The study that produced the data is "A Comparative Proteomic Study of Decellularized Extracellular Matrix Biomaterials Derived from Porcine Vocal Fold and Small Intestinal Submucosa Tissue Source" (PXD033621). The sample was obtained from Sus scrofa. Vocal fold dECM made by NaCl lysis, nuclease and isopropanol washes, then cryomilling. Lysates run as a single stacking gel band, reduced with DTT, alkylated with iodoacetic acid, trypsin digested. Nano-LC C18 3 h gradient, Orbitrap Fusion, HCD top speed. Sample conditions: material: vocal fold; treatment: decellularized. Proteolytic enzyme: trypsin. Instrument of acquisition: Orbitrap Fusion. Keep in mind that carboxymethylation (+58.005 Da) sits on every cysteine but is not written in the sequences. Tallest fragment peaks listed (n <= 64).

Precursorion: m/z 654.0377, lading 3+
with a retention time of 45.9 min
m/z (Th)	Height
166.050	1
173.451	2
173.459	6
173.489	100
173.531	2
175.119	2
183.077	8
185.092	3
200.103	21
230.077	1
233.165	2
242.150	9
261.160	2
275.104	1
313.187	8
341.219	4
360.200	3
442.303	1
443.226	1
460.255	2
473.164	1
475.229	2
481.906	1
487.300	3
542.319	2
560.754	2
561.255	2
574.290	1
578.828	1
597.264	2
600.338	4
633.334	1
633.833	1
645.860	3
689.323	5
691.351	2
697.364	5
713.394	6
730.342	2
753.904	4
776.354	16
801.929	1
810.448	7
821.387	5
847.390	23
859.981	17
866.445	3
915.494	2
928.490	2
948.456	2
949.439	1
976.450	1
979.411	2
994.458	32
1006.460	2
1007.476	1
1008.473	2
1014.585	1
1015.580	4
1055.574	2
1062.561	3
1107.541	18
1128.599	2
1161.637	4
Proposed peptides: {"LQVLLGAHSLSQPEPSKR": "99%"}
Formula: C86H146N26O26 | Calculated monoisotopic mass: 1959.0902 Da | Matched intensity: 18% | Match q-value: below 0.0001 | Protein match: Complement factor D (CFD, P51779) | Protein positions: 77-94 | Species: Sus scrofa | Precursor neutral mass: 1959.091 Da | Residues whose order the peaks leave open: L1-Q2, G6-A7, S9-L10, S11-Q12, P13-E14, P15-K17
Peaks accounted for: [(175.119, "y1"), (242.150, "b2"), (341.219, "b3"), (487.300, "y4"), (633.334, "y11 2+"), (633.833, "y11 2+ M+1"), (697.364, "y13 2+"), (713.394, "y6"), (753.904, "y14 2+"), (801.929, "y15-NH3 2+"), (810.448, "y15 2+"), (859.981, "y16 2+"), (915.494, "y17-NH3 2+"), (928.490, "y8"), (1128.599, "y10")]